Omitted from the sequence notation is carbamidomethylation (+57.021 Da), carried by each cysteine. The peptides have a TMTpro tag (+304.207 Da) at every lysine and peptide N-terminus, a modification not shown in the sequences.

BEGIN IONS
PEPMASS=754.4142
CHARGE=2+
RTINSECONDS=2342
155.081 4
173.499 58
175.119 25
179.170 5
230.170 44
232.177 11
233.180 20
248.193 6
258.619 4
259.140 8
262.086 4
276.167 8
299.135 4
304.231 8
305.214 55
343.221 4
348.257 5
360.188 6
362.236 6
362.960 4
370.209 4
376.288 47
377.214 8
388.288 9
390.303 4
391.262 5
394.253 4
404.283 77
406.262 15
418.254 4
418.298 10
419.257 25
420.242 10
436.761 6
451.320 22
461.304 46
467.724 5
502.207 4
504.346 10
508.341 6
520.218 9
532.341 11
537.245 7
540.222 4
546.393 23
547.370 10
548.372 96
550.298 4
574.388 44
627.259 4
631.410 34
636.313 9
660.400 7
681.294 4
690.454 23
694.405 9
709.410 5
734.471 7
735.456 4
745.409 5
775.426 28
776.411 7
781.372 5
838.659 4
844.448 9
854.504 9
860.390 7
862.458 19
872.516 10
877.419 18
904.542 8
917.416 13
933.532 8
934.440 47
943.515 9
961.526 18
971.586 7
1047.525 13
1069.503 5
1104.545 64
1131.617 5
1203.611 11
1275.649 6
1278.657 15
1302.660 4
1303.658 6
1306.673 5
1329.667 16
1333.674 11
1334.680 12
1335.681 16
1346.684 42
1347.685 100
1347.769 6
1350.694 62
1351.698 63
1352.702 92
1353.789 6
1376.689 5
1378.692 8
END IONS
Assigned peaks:
m/z 175.119: y1+
m/z 276.167: y2+
m/z 377.214: y3+
m/z 537.245: y4+
m/z 636.313: y5+
m/z 877.419: y8+
m/z 934.440: y9+
m/z 467.724: y9++
m/z 1047.525: y10+
m/z 1104.545: y11+
m/z 404.283: b1+
m/z 461.304: b2+
m/z 574.388: b3+
m/z 631.410: b4+
m/z 872.516: b7+
m/z 971.586: b8+
m/z 1131.617: b9+
m/z 259.140: y2-NH3+
m/z 360.188: y3-NH3+
m/z 520.218: y4-NH3+
m/z 860.390: y8-NH3+
m/z 917.416: y9-NH3+
m/z 854.504: b7-H2O+
m/z 376.288: a1+
m/z 546.393: a3+
m/z 745.409: parent-H2O++
m/z 299.135: internal GPGS
m/z 305.214: whole tag
Potential peptides: {"VGIGPGSVCTTR": 0.99}
Elemental formula: C57[13C]7H111N17[15N]2O20S
Theoretical neutral mass: 1506.8149 Da
Precursor mass error: -0.7 ppm
Matched intensity: 35%
Bond coverage: 9 of 11
Protein match: GMP reductase (Gmpr2, A0A0G2JX25)
Residues: 178-189
Species: Rattus norvegicus
Neutral mass: 1506.814 Da
Order taken from the database: P5-S7
Another precursor seems to contribute: NIQDSVPK (2+, m/z 754.95): y1+ 451.320, b2+ 532.341, y2+ 548.372, b3+ 660.400, y4+ 734.471, b4+ 775.426, b5+ 862.458, b6+ 961.526

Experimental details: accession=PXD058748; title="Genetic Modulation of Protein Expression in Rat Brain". This sample is of Rattus norvegicus origin. The sample: material: whole brain. Proteolysis: trypsin. Fragmentation by HCD; spectra measured on Orbitrap Fusion.